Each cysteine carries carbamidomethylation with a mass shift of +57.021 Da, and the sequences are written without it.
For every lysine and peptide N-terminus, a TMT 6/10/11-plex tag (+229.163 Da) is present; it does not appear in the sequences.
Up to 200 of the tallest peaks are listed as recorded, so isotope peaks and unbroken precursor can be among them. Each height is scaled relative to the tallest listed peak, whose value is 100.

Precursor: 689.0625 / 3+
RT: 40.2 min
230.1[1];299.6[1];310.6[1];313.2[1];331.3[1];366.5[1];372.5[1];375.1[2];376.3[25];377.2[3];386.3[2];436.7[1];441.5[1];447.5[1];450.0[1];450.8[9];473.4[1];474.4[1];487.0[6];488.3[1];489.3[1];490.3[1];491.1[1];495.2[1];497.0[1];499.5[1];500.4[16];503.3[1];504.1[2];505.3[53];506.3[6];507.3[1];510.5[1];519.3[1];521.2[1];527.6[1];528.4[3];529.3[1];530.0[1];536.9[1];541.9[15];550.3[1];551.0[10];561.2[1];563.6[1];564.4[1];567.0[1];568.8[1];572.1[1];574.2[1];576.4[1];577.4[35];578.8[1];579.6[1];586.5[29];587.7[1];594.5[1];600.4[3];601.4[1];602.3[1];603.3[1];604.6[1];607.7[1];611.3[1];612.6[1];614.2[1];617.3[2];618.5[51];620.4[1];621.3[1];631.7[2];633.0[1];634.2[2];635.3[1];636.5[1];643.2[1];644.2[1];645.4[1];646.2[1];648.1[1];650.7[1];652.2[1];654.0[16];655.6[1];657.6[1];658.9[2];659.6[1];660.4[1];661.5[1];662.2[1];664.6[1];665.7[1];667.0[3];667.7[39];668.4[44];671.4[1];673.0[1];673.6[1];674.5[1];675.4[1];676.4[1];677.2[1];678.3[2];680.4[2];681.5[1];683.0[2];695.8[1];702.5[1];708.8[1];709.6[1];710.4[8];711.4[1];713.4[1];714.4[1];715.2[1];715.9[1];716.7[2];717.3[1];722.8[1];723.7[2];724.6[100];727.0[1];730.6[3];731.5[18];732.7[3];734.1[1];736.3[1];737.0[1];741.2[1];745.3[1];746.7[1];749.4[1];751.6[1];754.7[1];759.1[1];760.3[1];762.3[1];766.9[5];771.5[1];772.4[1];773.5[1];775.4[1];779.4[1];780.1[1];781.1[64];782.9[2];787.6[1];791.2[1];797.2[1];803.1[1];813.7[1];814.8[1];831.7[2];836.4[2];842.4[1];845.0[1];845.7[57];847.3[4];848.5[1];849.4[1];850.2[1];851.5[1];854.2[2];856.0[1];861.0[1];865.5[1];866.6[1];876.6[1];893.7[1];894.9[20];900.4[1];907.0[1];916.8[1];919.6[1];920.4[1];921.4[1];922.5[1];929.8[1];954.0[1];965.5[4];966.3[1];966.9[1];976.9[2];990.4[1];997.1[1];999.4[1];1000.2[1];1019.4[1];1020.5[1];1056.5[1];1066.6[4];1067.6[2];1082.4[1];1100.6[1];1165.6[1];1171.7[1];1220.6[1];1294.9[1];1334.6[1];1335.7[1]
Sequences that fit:
1. YQLHEVTAYLLEK (prob. 99%)
Mods: only the fixed ones; Chemical formula: C91[13C]8H155N19[15N]2O26; Calculated monoisotopic mass: 2064.1661 Da; Error: -0.2 ppm; Share of listed intensity explained: 71%; Backbone bonds with an ion: 10 of 12; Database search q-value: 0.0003; Neutral mass: 2064.166 Da
Peak identities: b10^2+ = 724.6, b11^2+ = 781.1, b12^2+ = 845.7, y2 = 505.3, y3 = 618.5, b9^2+ = 667.7, b8-H2O^2+ = 577.4, b8^2+ = 586.5, y1 = 376.3, y4 = 731.5, b6^2+ = 500.4, b7-H2O^2+ = 541.9, b7^2+ = 551.0, b5^2+ = 450.8, y2 isotope = 506.3, y7 = 1066.6, y6 = 965.5, y4 isotope = 732.7, y1 isotope = 377.2, y3-H2O = 600.4, b3-NH3 = 617.3, b4^2+ = 386.3, b3 = 634.2, y7 isotope = 1067.6, y3-H2O isotope = 601.4, y6 isotope = 966.3, b3 isotope = 635.3

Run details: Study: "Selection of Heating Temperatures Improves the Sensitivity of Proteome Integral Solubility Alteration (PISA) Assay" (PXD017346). Origin (species): Homo sapiens. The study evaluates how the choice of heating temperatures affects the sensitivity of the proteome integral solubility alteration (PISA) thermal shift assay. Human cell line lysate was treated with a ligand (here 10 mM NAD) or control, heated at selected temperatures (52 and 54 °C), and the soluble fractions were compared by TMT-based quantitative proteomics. Recorded for this sample: material: cell line lysate. Digestion of the proteins employed trypsin. How were the spectra acquired? On Orbitrap Fusion, using CID. Fragment masses are of low resolution, good to about 0.5 m/z.